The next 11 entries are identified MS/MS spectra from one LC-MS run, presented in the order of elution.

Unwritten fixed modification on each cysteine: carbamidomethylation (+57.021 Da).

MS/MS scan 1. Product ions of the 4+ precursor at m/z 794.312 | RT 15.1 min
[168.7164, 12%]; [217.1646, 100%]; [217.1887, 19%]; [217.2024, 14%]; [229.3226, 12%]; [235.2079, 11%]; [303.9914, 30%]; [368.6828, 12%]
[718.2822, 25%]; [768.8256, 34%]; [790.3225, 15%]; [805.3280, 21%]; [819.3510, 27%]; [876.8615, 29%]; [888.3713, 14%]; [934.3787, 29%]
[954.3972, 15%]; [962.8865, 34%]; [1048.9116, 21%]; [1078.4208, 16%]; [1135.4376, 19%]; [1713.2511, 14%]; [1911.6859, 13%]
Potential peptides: {"KSEEEDSTGDGDGDDTAENGDKDDNTSNEK": "90%"}
Peaks accounted for: {"b6": 718.2822, "y14²⁺": 768.8256, "y7-NH3": 790.3225, "b7": 805.3280, "y15²⁺": 819.3510, "y16²⁺": 876.8615, "y17²⁺": 934.3787, "y18²⁺": 962.8865, "y20²⁺": 1048.9116, "b10": 1078.4208, "b11": 1135.4376}

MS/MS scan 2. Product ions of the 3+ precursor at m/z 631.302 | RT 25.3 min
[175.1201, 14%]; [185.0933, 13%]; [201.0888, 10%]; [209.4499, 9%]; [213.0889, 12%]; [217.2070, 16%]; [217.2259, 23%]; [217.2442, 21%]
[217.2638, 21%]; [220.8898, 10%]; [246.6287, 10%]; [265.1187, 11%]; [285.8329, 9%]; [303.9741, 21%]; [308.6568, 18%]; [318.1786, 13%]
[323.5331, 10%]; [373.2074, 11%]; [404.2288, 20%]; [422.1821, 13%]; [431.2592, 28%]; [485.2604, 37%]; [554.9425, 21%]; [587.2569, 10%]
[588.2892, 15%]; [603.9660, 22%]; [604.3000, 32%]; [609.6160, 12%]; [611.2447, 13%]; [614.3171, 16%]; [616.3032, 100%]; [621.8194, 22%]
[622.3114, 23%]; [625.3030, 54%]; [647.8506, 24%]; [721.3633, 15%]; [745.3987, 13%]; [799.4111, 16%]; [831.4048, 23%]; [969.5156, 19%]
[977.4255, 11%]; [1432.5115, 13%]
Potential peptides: {"ETGYM[Oxidation]HIQATKPDTAGR": "90%"}
Peaks accounted for: {"y1": 175.1201, "b2-H2O": 213.0889, "y6²⁺": 308.6568, "y4": 404.2288, "y16³⁺": 588.2892, "y6": 616.3032, "parent-H2O³⁺": 625.3030, "y12²⁺": 647.8506, "y13²⁺": 721.3633, "y15-CH4SO²⁺": 799.4111, "y15²⁺": 831.4048}

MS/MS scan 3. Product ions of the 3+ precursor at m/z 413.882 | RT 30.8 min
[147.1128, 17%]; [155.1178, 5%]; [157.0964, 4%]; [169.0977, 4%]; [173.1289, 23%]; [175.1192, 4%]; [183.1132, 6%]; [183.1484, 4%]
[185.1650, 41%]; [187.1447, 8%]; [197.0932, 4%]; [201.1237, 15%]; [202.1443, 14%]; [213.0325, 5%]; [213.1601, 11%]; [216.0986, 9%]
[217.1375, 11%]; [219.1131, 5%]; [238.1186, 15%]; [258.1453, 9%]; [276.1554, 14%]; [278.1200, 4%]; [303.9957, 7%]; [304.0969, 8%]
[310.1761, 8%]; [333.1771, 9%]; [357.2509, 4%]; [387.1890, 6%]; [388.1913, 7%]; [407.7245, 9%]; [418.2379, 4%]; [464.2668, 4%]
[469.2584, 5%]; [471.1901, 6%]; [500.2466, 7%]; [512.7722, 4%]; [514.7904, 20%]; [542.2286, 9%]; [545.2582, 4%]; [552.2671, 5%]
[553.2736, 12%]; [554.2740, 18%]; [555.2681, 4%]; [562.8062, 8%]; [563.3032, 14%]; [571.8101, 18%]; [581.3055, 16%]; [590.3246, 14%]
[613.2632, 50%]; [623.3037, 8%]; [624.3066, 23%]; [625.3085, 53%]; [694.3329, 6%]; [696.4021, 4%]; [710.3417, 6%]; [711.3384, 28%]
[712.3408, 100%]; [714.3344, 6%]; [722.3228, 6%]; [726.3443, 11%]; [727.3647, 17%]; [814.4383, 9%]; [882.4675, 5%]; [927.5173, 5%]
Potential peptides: {"SQSPINIDTHK": "90%"}
Peaks accounted for: {"y1": 147.1128, "b2": 216.0986, "y8²⁺": 469.2584, "y4": 500.2466, "y9²⁺": 512.7722, "y6-NH3": 710.3417, "y6": 727.3647}

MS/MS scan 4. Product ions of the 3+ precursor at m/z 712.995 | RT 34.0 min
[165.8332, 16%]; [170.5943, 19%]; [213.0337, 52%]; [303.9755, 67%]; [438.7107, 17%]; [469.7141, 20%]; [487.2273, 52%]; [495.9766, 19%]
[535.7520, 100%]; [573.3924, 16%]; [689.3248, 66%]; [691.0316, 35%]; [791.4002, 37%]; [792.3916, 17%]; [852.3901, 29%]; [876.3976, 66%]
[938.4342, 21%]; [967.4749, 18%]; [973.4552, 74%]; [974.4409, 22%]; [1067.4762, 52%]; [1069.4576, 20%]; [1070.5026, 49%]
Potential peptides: {"KMTSETLM[Oxidation]EPPPETADKTD": "85%"}
Peaks accounted for: {"b8²⁺": 469.7141, "y9²⁺": 487.2273, "y10²⁺": 535.7520, "b7": 791.4002, "y8": 876.3976, "b8": 938.4342, "y9": 973.4552, "b9": 1067.4762, "y10": 1070.5026}

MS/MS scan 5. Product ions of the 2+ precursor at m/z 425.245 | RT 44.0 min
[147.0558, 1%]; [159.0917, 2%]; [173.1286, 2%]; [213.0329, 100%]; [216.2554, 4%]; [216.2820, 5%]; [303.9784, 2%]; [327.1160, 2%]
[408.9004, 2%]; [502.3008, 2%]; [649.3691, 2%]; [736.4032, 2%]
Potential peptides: {"LSFAVANK": "90%"}
Peaks accounted for: {"a2": 173.1286, "y5": 502.3008, "y6": 649.3691, "y7": 736.4032}

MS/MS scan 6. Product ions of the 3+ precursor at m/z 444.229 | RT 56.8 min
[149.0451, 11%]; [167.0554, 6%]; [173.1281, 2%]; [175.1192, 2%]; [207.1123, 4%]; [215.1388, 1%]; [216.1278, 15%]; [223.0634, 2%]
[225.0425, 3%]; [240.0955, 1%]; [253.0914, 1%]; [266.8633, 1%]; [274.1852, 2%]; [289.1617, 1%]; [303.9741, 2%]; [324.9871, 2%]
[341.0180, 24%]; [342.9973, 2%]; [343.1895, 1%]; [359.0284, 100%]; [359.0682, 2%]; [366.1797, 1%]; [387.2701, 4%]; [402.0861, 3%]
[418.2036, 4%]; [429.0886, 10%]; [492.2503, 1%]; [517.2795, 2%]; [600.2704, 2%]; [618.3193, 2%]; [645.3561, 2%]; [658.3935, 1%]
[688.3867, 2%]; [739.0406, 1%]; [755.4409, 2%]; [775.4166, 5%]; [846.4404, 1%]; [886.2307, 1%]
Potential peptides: {"SFLHDITVENR": "90%"}
Peaks accounted for: {"y1": 175.1192, "a2": 207.1123, "y2": 289.1617, "y3": 418.2036, "y8²⁺": 492.2503, "y4": 517.2795, "b5": 600.2704, "y5": 618.3193, "y7": 846.4404}

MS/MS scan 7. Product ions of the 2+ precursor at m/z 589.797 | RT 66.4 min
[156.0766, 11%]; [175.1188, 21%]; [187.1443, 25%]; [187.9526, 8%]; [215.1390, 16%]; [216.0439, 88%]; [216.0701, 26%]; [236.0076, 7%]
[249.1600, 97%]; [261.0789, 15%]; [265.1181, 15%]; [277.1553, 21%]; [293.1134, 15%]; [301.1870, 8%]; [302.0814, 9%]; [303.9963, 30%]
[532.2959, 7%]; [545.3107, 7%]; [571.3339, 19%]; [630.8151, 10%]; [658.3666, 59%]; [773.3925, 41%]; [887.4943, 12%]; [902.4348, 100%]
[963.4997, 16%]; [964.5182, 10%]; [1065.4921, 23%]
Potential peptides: {"LYEDSPWLR": "99%"}
Peaks accounted for: {"y1": 175.1188, "a2": 249.1600, "int. YE-CO": 265.1181, "b2": 277.1553, "int. YE": 293.1134, "y4": 571.3339, "y5": 658.3666, "y6": 773.3925, "y7": 902.4348, "y8": 1065.4921}

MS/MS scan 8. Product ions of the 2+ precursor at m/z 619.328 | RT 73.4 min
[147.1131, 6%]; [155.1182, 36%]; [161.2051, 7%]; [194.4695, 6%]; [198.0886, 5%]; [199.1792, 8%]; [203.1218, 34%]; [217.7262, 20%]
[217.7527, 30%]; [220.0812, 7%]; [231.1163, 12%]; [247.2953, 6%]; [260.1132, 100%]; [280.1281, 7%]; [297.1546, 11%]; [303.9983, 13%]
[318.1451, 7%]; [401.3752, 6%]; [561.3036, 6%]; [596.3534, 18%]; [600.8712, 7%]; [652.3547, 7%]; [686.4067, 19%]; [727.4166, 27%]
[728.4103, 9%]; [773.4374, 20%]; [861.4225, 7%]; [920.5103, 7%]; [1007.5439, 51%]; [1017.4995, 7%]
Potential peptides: {"VMSFSPVTELK": "99%"}
Peaks accounted for: {"y1": 147.1131, "a2": 203.1218, "b2": 231.1163, "b3": 318.1451, "y6": 686.4067, "y7": 773.4374, "y8": 920.5103, "y9": 1007.5439}

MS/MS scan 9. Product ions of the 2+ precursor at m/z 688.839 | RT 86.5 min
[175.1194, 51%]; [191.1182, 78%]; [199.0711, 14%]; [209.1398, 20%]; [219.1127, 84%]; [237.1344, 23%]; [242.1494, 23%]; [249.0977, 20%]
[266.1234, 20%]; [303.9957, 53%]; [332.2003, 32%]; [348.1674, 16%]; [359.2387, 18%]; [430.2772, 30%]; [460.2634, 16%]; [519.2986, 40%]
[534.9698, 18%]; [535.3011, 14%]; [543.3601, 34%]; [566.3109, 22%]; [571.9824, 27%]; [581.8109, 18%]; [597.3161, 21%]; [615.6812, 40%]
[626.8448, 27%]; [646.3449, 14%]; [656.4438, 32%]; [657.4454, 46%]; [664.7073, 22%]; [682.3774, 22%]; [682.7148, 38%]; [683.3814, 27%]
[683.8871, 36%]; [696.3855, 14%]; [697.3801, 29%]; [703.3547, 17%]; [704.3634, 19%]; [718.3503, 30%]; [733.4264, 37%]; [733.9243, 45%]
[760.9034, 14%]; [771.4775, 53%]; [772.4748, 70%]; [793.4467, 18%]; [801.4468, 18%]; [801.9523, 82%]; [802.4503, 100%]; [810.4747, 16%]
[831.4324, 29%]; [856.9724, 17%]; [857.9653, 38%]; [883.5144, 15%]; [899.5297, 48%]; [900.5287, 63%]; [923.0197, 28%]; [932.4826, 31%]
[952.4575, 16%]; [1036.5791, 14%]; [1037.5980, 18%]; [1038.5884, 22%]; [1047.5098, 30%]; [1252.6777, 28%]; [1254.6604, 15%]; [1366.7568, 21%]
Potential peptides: {"ESLDTLEEWVR": "90%"}
Peaks accounted for: {"y1": 175.1194, "b2-H2O": 199.0711, "y3": 460.2634, "y5": 718.3503, "y6": 831.4324, "y7": 932.4826, "y8": 1047.5098}
Probably mixed in: AFLQHVISQHQDLLAAIR, 3+, precursor 687.38. Ions: b2 219.1127, y3 359.2387, y4 430.2772, y5 543.3601, b5 597.3161, y6 656.4438, b6 696.3855, y8 899.5297

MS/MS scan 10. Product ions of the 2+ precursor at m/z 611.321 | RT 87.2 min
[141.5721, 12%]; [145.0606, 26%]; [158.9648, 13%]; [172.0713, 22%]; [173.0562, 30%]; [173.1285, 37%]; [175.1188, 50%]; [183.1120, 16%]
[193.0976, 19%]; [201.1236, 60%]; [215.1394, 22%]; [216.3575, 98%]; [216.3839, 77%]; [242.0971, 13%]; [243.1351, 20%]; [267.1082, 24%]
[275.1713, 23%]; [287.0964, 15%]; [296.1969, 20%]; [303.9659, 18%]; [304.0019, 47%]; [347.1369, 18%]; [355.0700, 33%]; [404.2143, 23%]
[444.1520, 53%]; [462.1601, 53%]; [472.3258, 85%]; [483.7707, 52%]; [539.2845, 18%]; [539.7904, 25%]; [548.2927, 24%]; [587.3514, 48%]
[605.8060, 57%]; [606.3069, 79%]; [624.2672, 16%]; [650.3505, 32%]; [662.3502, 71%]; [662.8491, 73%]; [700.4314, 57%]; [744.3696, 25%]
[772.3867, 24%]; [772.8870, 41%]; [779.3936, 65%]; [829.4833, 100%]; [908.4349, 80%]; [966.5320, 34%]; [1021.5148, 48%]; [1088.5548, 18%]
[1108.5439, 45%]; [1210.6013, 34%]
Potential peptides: {"LSLEEFVEGAK": "99%"}
Peaks accounted for: {"a2": 173.1285, "b2-H2O": 183.1120, "b2": 201.1236, "y3": 275.1713, "b3-H2O": 296.1969, "y4": 404.2143, "y6": 650.3505, "y7": 779.3936, "y8": 908.4349, "y9": 1021.5148, "y10": 1108.5439}
Probably mixed in: DGNGYIDEHELDALLR, 3+, precursor 610.63. Ions: b2 173.0562, y1 175.1188, b3 287.0964, y4 472.3258, y5 587.3514, y6 700.4314, y7 829.4833, y8 966.5320, y10 1210.6013

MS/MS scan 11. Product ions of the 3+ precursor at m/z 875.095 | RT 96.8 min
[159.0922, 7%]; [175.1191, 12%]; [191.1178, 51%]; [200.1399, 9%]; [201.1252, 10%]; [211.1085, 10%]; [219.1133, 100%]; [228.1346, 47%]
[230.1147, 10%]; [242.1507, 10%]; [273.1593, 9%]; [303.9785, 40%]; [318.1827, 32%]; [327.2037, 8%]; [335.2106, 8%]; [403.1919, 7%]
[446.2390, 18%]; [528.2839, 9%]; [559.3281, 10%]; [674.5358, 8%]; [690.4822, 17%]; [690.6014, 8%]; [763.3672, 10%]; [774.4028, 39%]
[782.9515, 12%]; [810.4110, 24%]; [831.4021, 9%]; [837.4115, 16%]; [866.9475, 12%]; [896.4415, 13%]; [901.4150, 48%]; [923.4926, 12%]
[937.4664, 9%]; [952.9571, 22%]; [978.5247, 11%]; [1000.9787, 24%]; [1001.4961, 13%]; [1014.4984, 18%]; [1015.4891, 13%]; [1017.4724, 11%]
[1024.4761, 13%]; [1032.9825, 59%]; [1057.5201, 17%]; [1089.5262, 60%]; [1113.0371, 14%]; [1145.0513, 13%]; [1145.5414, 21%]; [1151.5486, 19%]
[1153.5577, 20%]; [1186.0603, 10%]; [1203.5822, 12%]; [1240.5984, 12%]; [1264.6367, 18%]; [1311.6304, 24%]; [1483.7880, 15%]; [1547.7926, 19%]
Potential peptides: {"AFVQLCNENPSVLHLPEM[Oxidation]SFFK": "99%"}
Peaks accounted for: {"a2": 191.1178, "int. VQ-CO": 200.1399, "b2": 219.1133, "int. VQ": 228.1346, "int. QL": 242.1507, "b3": 318.1827, "b4": 446.2390, "y4": 528.2839, "b5": 559.3281, "y13²⁺": 774.4028, "y7-CH4SO": 837.4115, "y7": 901.4150, "y16²⁺": 952.9571, "y17-CH4SO²⁺": 1000.9787, "y8": 1014.4984, "y17-NH3²⁺": 1024.4761, "y17²⁺": 1032.9825, "y18-CH4SO²⁺": 1057.5201, "y18²⁺": 1089.5262, "y19-NH3²⁺": 1145.0513, "y9": 1151.5486, "y19²⁺": 1153.5577, "y10": 1264.6367, "y13": 1547.7926}

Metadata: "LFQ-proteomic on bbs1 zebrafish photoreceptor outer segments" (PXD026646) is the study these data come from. The analysed material came from Danio rerio. Conditions of this sample: material: photoreceptor outer segments (retina); genotype: bbs1 knockout; time: adult, 5 months; extract: sucrose gradient enriched outer segments. The proteins had been digested by trypsin. Instrument: Q Exactive HF (fragmentation by HCD).